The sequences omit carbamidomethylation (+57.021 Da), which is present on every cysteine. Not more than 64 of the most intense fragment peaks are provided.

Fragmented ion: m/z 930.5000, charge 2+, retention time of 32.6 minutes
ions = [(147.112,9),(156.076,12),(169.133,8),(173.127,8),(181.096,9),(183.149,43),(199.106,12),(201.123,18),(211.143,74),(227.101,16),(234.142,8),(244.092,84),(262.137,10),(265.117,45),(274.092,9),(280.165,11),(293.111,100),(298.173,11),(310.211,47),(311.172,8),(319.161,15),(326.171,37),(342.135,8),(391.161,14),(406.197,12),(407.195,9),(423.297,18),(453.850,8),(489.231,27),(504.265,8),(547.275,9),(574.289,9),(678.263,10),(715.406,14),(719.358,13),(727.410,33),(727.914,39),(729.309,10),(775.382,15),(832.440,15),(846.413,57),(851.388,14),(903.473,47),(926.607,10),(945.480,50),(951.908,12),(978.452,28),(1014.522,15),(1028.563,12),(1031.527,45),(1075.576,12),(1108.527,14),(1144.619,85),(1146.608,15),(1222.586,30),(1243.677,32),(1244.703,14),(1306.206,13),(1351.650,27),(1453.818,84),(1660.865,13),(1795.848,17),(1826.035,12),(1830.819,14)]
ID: YELPLVIQALTNIEDK at M+1
Conf.: 0.90
Alternative assignments: -
PTMs: none
Matched intensity: 44%
Taxon: Homo sapiens
Order not fixed by the main ion series: Y1-E2, P4-L5, T11-N12, I13-E14
What each peak is: 293.111 b2+, 1144.619 y10+, 1453.818 y13+, 903.473 y8+, 310.211 internal-PLV, 1031.527 y9+, 265.117 a2+, 727.914 y13++ isotope, 727.410 y13++, 1243.677 y11+, 423.297 internal-LPLV, 1014.522 y9-NH3+, 832.440 y7+, 715.406 b6+, 719.358 y6+, 406.197 b3+, 262.137 y2+, 147.112 y1+, 504.265 y4+

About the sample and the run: This sample is of Homo sapiens origin. Experimental condition: strain: HEK293T; material: virus-like particles; genotype: GAG-A20 (TNFAIP3) bait; treatment: TNF stimulation. Cleaved with trypsin. The spectra were recorded with HCD fragmentation.